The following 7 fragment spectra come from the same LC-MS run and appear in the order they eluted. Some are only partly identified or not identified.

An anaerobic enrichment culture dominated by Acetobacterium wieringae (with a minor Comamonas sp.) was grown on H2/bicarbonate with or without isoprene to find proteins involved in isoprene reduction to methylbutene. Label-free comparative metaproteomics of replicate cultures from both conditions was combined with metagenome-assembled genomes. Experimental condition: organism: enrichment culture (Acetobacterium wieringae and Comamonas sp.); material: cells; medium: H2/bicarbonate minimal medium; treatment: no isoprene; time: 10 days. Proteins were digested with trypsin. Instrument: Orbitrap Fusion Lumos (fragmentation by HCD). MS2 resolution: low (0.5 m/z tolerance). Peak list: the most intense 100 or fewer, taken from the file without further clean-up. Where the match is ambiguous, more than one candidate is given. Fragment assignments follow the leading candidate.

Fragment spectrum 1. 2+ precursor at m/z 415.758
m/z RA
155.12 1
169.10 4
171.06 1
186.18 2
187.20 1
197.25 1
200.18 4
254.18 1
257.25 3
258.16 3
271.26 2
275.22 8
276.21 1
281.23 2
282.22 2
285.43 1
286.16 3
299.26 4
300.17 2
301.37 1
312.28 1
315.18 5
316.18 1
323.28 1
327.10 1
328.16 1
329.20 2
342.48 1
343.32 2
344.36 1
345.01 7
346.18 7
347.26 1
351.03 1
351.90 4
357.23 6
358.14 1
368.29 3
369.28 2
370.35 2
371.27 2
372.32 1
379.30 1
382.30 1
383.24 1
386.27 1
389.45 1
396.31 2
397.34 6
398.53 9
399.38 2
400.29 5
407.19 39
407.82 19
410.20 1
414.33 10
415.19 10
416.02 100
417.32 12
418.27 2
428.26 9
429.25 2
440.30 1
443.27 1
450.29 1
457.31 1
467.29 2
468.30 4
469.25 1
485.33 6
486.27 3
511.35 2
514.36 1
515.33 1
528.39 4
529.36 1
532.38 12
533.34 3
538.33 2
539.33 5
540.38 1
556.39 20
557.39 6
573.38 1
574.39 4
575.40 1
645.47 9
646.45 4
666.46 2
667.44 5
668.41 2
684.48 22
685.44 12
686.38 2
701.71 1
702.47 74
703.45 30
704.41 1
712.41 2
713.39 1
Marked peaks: 275.22 = y_2+; 532.38 = y_5+; 645.47 = y_6+; 702.47 = y_7+; 186.18 = b_2+; 299.26 = b_3+; 485.33 = b_5+; 556.39 = b_6+; 684.48 = b_7+; 257.25 = y_2-H2O+; 400.29 = y_4-NH3+; 169.10 = b_2-NH3+; 281.23 = b_3-H2O+; 396.31 = b_4-H2O+; 397.34 = b_4-NH3+; 467.29 = b_5-H2O+; 468.30 = b_5-NH3+; 538.33 = b_6-H2O+; 539.33 = b_6-NH3+; 666.46 = b_7-H2O+; 667.44 = b_7-NH3+; 271.26 = a_3+; 528.39 = a_6+; 407.19 = precursor-H2O++; 469.25 = b_5-NH3+ iso1; 533.34 = y_5+ iso1; 540.38 = b_6-NH3+ iso1; 557.39 = b_6+ iso1; 646.45 = y_6+ iso1; 668.41 = b_7-NH3+ iso1; 703.45 = y_7+ iso1
Candidates: {"KGIDAAKK": "strong"}

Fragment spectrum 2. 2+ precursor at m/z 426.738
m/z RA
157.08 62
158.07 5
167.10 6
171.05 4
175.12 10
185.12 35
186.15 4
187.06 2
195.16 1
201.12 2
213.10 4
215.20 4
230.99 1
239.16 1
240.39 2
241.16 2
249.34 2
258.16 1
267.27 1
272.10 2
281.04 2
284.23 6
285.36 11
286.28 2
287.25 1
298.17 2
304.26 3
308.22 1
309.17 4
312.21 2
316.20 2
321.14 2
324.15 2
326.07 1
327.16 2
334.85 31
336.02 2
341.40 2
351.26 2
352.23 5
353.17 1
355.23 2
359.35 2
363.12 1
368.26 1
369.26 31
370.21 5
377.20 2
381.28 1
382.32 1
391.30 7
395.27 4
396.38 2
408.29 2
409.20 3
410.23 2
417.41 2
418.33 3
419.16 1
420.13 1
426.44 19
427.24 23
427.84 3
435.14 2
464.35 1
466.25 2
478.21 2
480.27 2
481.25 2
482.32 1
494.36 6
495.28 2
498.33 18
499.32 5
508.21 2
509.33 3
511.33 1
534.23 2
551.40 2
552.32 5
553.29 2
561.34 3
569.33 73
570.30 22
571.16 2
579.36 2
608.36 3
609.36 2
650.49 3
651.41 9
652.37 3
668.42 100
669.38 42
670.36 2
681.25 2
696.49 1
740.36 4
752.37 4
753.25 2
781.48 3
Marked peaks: 175.12 = y_1+; 304.26 = y_2+; 569.33 = y_5+; 285.36 = y_5++; 668.42 = y_6+; 334.85 = y_6++; 781.48 = y_7+; 185.12 = b_2+; 284.23 = b_3+; 478.21 = b_5+; 494.36 = y_4-H2O+; 552.32 = y_5-NH3+; 651.41 = y_6-NH3+; 167.10 = b_2-H2O+; 157.08 = a_2+; 553.29 = y_5-NH3+ iso1; 570.30 = y_5+ iso1; 652.37 = y_6-NH3+ iso1; 669.38 = y_6+ iso1
Candidates: {"AIVGHAER": "strong"}

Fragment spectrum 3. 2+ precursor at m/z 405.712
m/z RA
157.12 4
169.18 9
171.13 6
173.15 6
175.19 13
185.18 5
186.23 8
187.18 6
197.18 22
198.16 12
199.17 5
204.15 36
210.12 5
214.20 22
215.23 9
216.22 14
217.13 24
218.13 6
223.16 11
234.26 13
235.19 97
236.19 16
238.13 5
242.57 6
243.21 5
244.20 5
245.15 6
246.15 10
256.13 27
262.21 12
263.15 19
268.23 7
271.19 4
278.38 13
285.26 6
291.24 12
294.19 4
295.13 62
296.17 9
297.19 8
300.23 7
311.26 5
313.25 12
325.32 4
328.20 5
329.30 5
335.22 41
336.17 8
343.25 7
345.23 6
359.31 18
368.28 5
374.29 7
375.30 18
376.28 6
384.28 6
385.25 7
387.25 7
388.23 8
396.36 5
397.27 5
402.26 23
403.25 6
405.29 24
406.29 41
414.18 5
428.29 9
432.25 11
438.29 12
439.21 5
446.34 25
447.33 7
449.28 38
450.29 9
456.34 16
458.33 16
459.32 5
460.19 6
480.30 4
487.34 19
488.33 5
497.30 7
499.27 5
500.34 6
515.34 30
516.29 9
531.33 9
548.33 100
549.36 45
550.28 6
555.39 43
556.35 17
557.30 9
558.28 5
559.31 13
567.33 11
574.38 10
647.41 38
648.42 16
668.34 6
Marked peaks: 204.15 = y_2+; 335.22 = y_3+; 449.28 = y_4+; 548.33 = y_5+; 647.41 = y_6+; 263.15 = b_2+; 432.25 = y_4-NH3+; 531.33 = y_5-NH3+; 245.15 = b_2-H2O+; 235.19 = a_2+; 450.29 = y_4+ iso1; 549.36 = y_5+ iso1; 648.42 = y_6+ iso1
Candidates: {"YVVNMGK": "strong"}

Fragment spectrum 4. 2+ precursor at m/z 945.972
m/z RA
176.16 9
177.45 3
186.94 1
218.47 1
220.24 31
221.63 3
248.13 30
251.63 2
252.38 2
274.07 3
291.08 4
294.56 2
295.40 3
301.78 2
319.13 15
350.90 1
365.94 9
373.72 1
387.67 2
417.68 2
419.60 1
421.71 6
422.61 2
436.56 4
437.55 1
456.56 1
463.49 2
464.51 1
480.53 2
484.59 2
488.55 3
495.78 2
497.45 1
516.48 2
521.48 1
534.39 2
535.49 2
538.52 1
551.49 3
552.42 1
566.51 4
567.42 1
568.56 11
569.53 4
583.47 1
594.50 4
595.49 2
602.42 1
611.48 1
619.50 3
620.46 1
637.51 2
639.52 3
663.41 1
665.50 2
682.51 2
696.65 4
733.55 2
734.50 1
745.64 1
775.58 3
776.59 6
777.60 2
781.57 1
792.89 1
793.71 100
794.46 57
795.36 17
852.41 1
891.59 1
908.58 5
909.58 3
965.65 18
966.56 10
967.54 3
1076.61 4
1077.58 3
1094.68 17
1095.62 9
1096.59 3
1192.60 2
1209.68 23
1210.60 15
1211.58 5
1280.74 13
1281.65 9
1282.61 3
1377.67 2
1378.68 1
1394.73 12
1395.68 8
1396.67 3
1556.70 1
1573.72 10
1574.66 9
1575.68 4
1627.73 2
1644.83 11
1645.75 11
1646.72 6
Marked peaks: nothing assigned
Candidates: unidentified

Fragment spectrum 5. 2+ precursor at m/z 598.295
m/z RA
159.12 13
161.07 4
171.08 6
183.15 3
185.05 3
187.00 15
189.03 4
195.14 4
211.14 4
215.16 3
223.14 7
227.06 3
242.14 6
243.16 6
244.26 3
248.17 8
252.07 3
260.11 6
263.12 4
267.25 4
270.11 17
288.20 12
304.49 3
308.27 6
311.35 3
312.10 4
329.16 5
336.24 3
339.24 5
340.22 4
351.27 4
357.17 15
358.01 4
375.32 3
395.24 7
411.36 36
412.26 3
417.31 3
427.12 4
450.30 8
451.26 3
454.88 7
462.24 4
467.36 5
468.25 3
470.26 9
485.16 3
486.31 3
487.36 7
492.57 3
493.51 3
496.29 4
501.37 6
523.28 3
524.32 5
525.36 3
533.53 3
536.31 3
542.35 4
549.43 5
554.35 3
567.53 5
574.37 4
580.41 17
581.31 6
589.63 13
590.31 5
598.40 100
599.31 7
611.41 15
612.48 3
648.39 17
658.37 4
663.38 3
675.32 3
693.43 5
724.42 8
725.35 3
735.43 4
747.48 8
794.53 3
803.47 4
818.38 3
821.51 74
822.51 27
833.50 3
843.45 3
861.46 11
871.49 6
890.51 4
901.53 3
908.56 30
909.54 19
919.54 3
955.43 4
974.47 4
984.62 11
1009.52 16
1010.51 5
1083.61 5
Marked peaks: 248.17 = y_2+; 395.24 = y_3+; 524.32 = y_4+; 611.41 = y_5+; 724.42 = y_6+; 821.51 = y_7+; 411.36 = y_7++; 908.56 = y_8+; 454.88 = y_8++; 1009.52 = y_9+; 187.00 = b_2+; 288.20 = b_3+; 375.32 = b_4+; 803.47 = y_7-H2O+; 890.51 = y_8-H2O+; 270.11 = b_3-H2O+; 357.17 = b_4-H2O+; 159.12 = a_2+; 260.11 = a_3+; 589.63 = precursor-H2O++; 358.01 = b_4-H2O+ iso1; 612.48 = y_5+ iso1; 725.35 = y_6+ iso1; 822.51 = y_7+ iso1; 909.54 = y_8+ iso1; 1010.51 = y_9+ iso1
Candidates: {"DATSPLSEFTK": "very strong"}

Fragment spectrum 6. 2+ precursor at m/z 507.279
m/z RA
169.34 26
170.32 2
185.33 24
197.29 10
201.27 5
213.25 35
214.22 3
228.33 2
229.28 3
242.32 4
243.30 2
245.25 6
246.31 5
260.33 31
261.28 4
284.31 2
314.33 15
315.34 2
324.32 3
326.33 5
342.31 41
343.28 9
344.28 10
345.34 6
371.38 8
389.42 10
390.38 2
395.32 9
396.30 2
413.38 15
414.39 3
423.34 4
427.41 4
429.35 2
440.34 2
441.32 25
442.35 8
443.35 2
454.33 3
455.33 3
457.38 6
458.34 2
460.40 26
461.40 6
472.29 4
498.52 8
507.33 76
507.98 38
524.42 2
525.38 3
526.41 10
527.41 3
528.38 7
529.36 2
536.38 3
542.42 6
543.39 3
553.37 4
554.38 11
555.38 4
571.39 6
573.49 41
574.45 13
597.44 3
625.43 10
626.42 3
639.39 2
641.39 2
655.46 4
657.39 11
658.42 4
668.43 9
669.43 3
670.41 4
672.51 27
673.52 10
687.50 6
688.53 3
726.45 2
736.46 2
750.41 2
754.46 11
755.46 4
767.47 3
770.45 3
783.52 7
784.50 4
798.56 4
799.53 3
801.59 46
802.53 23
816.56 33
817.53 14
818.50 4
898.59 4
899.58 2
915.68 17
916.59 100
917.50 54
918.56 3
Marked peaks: 260.33 = y_2+; 672.51 = y_6+; 801.59 = y_7+; 898.59 = y_8+; 213.25 = b_2+; 342.31 = b_3+; 413.38 = b_4+; 526.41 = b_5+; 641.39 = b_6+; 754.46 = b_7+; 242.32 = y_2-H2O+; 324.32 = b_3-H2O+; 395.32 = b_4-H2O+; 736.46 = b_7-H2O+; 185.33 = a_2+; 314.33 = a_3+; 396.30 = b_4-H2O+ iso1; 414.39 = b_4+ iso1; 527.41 = b_5+ iso1; 673.52 = y_6+ iso1; 755.46 = b_7+ iso1; 802.53 = y_7+ iso1; 899.58 = y_8+ iso1
Candidates: {"DPEAIDLIK": "strong"}

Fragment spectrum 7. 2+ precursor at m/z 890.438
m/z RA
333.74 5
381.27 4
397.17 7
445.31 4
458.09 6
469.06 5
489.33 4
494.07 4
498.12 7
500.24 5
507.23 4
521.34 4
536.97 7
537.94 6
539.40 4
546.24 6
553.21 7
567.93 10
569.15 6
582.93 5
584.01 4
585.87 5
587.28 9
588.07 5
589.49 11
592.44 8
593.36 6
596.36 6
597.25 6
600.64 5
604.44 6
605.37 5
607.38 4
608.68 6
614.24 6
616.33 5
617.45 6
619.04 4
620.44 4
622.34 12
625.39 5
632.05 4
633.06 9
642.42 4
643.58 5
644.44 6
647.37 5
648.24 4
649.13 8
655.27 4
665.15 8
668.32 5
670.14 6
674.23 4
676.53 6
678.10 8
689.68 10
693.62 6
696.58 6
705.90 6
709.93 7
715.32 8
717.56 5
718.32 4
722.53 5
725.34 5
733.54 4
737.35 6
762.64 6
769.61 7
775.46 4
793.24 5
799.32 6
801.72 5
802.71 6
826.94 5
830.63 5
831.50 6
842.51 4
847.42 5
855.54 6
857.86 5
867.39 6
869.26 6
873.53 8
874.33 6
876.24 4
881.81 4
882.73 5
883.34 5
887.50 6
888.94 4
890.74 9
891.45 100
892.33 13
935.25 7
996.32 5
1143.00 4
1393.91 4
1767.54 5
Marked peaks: nothing assigned
Candidates: unassigned